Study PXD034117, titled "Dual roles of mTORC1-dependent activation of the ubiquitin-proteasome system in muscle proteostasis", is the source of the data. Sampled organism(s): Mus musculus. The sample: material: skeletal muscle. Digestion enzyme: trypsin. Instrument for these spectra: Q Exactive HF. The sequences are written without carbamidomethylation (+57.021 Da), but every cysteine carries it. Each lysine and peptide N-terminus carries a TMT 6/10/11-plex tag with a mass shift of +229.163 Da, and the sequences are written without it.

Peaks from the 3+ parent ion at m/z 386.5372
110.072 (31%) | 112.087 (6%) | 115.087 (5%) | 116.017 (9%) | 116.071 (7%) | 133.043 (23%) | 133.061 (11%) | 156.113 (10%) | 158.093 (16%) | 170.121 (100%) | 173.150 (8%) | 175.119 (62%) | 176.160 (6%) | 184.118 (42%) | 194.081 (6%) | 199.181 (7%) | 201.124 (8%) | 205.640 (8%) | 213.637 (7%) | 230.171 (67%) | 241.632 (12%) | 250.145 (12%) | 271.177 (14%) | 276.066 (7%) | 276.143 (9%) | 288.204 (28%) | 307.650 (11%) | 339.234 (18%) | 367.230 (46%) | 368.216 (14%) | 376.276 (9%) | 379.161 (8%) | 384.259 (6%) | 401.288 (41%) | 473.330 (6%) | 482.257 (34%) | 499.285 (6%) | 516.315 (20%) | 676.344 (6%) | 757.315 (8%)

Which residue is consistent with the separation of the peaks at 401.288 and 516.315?
The step is 115.027; aspartate (D) has residue mass 115.027 and matches it.

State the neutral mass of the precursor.
The m/z less the proton mass (1.00728), all multiplied by 3, is 1156.590 Da.

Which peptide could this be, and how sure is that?
HDCDLLR
Confidence: 99%

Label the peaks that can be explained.
y1 175.119, y2 288.204, y3 401.288, y4 516.315, y5 676.344, b1 367.230, b1^2 184.118, b2 482.257, b2^2 241.632, b4 757.315, b4^2 379.161, y1-NH3 158.093, y2-NH3 271.177, y3-NH3 384.259, y4-NH3 499.285, y4-NH3^2 250.145, a1 339.234, internal DC 276.066, imm H 110.072, imm R-NH3 112.087, imm C(cam) 133.043, cleaved tag 230.171